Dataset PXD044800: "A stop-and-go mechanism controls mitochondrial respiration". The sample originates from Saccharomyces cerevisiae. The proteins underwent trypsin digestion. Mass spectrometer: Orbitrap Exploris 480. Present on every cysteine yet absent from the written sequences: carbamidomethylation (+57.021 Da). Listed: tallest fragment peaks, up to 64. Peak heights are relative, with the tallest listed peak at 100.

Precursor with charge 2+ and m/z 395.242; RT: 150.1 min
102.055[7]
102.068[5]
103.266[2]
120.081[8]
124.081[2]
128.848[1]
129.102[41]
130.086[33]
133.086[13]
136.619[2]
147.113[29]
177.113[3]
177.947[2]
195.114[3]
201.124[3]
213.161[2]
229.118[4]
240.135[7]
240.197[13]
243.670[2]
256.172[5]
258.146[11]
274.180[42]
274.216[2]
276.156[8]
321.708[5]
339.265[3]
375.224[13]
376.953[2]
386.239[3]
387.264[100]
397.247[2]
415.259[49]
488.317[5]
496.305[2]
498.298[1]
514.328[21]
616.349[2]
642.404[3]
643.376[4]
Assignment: LTSLVQ[+0.9840]K - 25% / LTSIVQ[+0.9840]K - 25% / something unlisted - 50%
Measured neutral mass: 788.469 Da
Matched peaks (first sequence):
- y1, 147.113
- y2, 276.156
- y3, 375.224
- y4, 488.317
- b4, 415.259
- b5, 514.328
- b6, 643.376
- y1-H2O, 129.102
- y1-NH3, 130.086
- y2-H2O, 258.146
- b4-H2O, 397.247
- b5-H2O, 496.305
- a3, 274.180
- a4, 387.264
- precursor-H2O 2+, 386.239
- internal SL, 201.124
- internal LV, 213.161